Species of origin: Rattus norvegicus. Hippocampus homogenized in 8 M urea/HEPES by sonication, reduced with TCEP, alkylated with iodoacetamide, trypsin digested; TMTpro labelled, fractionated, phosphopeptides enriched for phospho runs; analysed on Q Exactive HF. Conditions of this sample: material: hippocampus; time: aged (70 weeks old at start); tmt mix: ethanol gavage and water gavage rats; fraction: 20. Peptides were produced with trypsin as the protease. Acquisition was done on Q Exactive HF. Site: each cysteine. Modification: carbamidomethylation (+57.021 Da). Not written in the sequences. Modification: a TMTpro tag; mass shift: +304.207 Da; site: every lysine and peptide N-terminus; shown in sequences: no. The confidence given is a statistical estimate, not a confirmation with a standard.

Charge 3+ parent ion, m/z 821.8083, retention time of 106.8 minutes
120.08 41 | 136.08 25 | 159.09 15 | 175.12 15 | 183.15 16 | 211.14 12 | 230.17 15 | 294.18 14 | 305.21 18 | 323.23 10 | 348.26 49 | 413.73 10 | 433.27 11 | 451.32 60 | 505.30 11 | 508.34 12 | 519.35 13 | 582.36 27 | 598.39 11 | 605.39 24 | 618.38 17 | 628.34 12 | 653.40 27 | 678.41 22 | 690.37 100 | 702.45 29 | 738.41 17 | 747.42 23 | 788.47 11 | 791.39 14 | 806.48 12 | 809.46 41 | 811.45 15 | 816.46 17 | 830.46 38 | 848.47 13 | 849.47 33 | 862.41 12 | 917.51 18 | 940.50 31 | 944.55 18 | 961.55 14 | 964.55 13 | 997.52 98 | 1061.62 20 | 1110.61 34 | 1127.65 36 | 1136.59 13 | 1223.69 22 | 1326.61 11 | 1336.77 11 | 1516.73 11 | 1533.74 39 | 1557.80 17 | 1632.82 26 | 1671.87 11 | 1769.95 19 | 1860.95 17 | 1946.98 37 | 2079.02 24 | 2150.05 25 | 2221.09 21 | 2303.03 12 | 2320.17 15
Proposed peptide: M(ox)LLMMGLLLPLTYAMK (98%)
PTMs: oxidation on M1; Molecular formula: C101[13C]14H197N19[15N]4O26S4; Precursor mass error: -0.1 ppm; Share of listed intensity explained: 33%; Backbone bonds with an ion: 12 of 15; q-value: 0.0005; Residues the ladder does not order: M1-L3, P10-L11
Peak identities: {"997.52": "b6", "451.32": "y1", "809.46": "b4", "1127.65": "y7", "1110.61": "b7", "940.50": "b5", "653.40": "y3", "582.36": "y2", "136.08": "Imm-Y", "1223.69": "b8", "678.41": "b3", "305.21": "intact tag", "917.51": "y5", "816.46": "y4", "1336.77": "b9"}